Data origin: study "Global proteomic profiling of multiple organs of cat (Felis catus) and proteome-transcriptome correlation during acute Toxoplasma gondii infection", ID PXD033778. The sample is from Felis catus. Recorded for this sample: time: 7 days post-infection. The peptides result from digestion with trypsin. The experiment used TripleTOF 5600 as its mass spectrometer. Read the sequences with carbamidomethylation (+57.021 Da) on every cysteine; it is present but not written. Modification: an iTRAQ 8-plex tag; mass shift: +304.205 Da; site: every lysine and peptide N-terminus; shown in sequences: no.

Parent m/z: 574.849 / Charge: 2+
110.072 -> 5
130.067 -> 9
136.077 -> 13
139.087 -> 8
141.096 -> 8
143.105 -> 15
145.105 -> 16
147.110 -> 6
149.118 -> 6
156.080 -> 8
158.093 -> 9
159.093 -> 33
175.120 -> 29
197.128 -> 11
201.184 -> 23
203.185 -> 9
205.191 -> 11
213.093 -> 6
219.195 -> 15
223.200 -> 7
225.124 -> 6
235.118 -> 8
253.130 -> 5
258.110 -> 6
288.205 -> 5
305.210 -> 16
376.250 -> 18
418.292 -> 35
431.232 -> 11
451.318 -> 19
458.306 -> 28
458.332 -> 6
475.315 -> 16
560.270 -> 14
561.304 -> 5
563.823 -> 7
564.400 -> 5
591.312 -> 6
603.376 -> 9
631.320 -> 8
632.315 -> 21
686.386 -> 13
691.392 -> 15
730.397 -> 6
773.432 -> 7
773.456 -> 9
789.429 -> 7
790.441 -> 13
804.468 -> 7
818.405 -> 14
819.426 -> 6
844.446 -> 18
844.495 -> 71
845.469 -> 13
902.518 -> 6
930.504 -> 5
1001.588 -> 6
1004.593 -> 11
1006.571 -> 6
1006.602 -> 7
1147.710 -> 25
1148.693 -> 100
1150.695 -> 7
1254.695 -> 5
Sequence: AVTDLLGR 85%; or AISDLAVR 5%
Another sequence also explains some of the peaks.
Mods: only the fixed ones
Molecular formula: C43[13C]7H89N14[15N]O15
Calculated mass: 1147.6868 Da
Matched intensity: 28%
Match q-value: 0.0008
Protein's organism: Felis catus
Precursor neutral mass: 1147.683 Da
Order taken from the database: T3-D4, L6-G7
Peak annotations for the first candidate:
110.072 -> 5 [none]
130.067 -> 9 [none]
136.077 -> 13 [none]
139.087 -> 8 [none]
141.096 -> 8 [none]
143.105 -> 15 [none]
145.105 -> 16 [none]
147.110 -> 6 [none]
149.118 -> 6 [none]
156.080 -> 8 [none]
158.093 -> 9 [y(1)-NH3]
159.093 -> 33 [none]
175.120 -> 29 [y(1)]
197.128 -> 11 [none]
201.184 -> 23 [none]
203.185 -> 9 [none]
205.191 -> 11 [none]
213.093 -> 6 [none]
219.195 -> 15 [none]
223.200 -> 7 [none]
225.124 -> 6 [none]
235.118 -> 8 [none]
253.130 -> 5 [none]
258.110 -> 6 [none]
288.205 -> 5 [none]
305.210 -> 16 [whole tag]
376.250 -> 18 [b(1)]
418.292 -> 35 [none]
431.232 -> 11 [none]
451.318 -> 19 [none]
458.306 -> 28 [y(4)]
458.332 -> 6 [none]
475.315 -> 16 [b(2)]
560.270 -> 14 [none]
561.304 -> 5 [none]
563.823 -> 7 [none]
564.400 -> 5 [none]
591.312 -> 6 [none]
603.376 -> 9 [none]
631.320 -> 8 [none]
632.315 -> 21 [none]
686.386 -> 13 [none]
691.392 -> 15 [b(4)]
730.397 -> 6 [none]
773.432 -> 7 [none]
773.456 -> 9 [y(7)]
789.429 -> 7 [none]
790.441 -> 13 [none]
804.468 -> 7 [b(5)]
818.405 -> 14 [none]
819.426 -> 6 [none]
844.446 -> 18 [none]
844.495 -> 71 [none]
845.469 -> 13 [none]
902.518 -> 6 [none]
930.504 -> 5 [none]
1001.588 -> 6 [none]
1004.593 -> 11 [none]
1006.571 -> 6 [none]
1006.602 -> 7 [none]
1147.710 -> 25 [none]
1148.693 -> 100 [p]
1150.695 -> 7 [none]
1254.695 -> 5 [none]